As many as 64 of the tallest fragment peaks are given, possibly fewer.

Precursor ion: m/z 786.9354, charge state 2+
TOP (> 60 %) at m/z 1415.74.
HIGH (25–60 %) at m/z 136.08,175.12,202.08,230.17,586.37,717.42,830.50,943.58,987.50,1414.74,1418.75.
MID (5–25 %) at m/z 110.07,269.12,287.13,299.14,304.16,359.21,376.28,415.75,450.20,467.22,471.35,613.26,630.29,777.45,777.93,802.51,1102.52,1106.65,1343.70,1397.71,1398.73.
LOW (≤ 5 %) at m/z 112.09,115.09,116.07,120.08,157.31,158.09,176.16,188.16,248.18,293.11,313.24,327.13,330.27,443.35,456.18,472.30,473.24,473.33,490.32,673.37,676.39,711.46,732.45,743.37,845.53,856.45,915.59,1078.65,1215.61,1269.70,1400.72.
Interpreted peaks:
m/z 112.09: imm(R-NH3)
m/z 136.08: imm(Y)
m/z 158.09: y1-NH3
m/z 175.12: y1
m/z 230.17: intact tag
m/z 287.13: y2-NH3
m/z 293.11: internal YE
m/z 299.14: internal YY-CO
m/z 304.16: y2
m/z 327.13: internal YY
m/z 330.27: a1
m/z 415.75: b5++
m/z 443.35: a2
m/z 450.20: y3-NH3
m/z 456.18: internal YYE
m/z 467.22: y3
m/z 471.35: b2
m/z 472.30: b6++
m/z 473.24: internal LDMI
m/z 586.37: b3
m/z 613.26: y4-NH3
m/z 630.29: y4
m/z 717.42: b4
m/z 743.37: y5
m/z 777.93: parent-H2O++
m/z 802.51: a5
m/z 830.50: b5
m/z 856.45: y6
m/z 915.59: a6
m/z 943.58: b6
m/z 987.50: y7
m/z 1078.65: a7
m/z 1102.52: y8
m/z 1106.65: b7
m/z 1215.61: y9
m/z 1269.70: b8
Rank 1: [TMT6plex]-KLDMIIYYER - toss-up; alternatively K[TMT6plex]LDMIIYYER - toss-up
Observed mass: 1571.856 Da

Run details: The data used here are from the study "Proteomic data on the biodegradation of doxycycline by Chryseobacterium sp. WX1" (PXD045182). In terms of species, the sample is from Chryseobacterium sp. P567. Sample details: strain: WX1; material: cells; time: 24 h; medium: doxycycline degradation medium. The proteins underwent trypsin digestion. Fragmentation: HCD; instrument: Orbitrap Exploris 480.